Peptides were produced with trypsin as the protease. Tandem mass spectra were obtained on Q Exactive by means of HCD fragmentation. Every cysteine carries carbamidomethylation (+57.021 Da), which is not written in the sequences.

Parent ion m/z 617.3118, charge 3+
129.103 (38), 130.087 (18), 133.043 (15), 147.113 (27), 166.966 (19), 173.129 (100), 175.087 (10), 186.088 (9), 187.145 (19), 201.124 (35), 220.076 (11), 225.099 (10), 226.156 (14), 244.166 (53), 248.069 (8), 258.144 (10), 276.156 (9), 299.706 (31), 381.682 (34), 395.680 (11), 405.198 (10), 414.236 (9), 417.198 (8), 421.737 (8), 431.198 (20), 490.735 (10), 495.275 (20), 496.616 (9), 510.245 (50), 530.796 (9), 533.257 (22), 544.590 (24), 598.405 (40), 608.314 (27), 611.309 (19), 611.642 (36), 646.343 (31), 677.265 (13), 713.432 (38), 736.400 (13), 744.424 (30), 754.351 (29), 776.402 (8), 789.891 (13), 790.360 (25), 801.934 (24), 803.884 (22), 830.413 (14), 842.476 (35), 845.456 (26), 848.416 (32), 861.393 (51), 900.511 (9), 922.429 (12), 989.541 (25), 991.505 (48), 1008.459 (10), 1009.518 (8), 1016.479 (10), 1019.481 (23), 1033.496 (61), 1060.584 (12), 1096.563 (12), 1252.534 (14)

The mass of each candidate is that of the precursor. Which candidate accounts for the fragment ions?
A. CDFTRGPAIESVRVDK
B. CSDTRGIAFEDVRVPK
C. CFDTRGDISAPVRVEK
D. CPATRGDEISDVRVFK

The answer is B. Matched ions (b and y): 2 for A, 24 for B, 3 for C and 2 for D.

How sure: 99%
Interpreted peaks: 147.11 [y1 +K], 244.17 [y2 +P], 598.41 [y5 +VRV], 299.71 [y5++], 713.43 [y6 +D], 842.48 [y7 +E], 421.74 [y7++], 989.54 [y8 +F], 495.28 [y8++], 1060.58 [y9 +A], 530.80 [y9++], 744.42 [y13++], 496.62 [y13+++], 801.93 [y14++ +D], 845.46 [y15++ +S], 248.07 [b2 +CS], 677.27 [b6], 790.36 [b7 +I], 395.68 [b7++], 861.39 [b8 +A], 431.20 [b8++], 1008.46 [b9 +F], 1252.53 [b11 +ED], 754.35 [b13++ +VR], 803.88 [b14++ +V], 129.10 [y1-H2O], 130.09 [y1-NH3], 226.16 [y2-H2O], 133.04 [a1], 220.08 [a2], 611.31 [precursor-H2O+++], 611.64 [precursor-NH3+++]